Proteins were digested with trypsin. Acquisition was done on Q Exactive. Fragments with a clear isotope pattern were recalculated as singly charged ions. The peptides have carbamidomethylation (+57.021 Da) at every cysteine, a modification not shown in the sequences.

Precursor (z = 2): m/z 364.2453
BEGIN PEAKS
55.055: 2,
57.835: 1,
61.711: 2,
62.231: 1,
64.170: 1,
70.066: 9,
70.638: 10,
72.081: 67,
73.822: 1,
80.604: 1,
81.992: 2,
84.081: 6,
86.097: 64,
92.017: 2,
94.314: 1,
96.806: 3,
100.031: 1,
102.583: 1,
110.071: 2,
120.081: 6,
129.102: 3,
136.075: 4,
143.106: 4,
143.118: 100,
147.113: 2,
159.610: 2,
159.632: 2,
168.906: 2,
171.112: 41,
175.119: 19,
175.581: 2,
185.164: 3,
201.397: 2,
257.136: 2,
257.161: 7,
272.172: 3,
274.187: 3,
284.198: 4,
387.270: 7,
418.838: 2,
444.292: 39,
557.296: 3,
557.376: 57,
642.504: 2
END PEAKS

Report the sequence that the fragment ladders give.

In neutral form, the 2+ precursor at m/z 364.2453 has a mass of 726.476 Da.

The y series goes from the C-terminus, and its starting value is water plus a proton (19.018):
y1 175.119: +156.101 = R
y2 274.187: +99.068 = V
y3 387.270: +113.083 = L/I
y4 444.292: +57.022 = G
y5 557.376: +113.084 = L/I
Subtracting the last y ion from MH+: 170.11 = a gap that may be A + V, or G + L/I (this step gives no order)

The b ladder begins at 1.007 (a proton) and is read from the N-terminus:
b2 171.112: +170.105 = a gap that may be A + V, or G + L/I (this step gives no order)
b3 284.198: +113.086 = L/I

Putting the steps together: [170.105 Da]LGLVR. This is not a full sequence. Leu and Ile weigh the same, so both are written L.

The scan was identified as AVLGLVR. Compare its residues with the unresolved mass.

Gap 170.105 -> AV (170.106)
Calculated mass 726.475 Da; observed 726.476 Da.

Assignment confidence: firm, 98%
Peak assignments: y1+ 175.119; y2+ 274.187; y3+ 387.270; y4+ 444.292; y5+ 557.376; b2+ 171.112; b3+ 284.198; y2-NH3+ 257.161; a2+ 143.118; imm V 72.081; imm L/I 86.097